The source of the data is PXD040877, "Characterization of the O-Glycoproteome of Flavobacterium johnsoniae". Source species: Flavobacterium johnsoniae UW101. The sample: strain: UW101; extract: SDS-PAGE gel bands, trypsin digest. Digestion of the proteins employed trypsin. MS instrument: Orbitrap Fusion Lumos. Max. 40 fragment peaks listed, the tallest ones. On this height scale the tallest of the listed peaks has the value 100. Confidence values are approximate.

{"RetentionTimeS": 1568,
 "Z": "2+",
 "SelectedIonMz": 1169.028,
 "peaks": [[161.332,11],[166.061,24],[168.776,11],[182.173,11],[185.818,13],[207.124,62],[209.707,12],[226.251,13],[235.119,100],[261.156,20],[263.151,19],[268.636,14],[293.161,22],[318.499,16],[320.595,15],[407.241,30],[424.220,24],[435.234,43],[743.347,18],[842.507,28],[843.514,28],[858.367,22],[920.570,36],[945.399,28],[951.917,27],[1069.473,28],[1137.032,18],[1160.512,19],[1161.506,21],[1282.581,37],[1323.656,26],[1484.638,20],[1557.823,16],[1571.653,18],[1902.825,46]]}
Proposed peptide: SLPHPAYSSN[+0.9840]THVSDMSTYNK
Probability: 0.90
Mods: deamidation on N10
Matched intensity: 39%
Ion assignments:
261.16,y2
407.24,a4
424.22,y3
435.23,b4
743.35,y6
858.37,y7
945.40,y8
951.92,y17++
1160.51,precursor-NH3++
1282.58,y11
1484.64,y13
1571.65,y14
1902.83,y17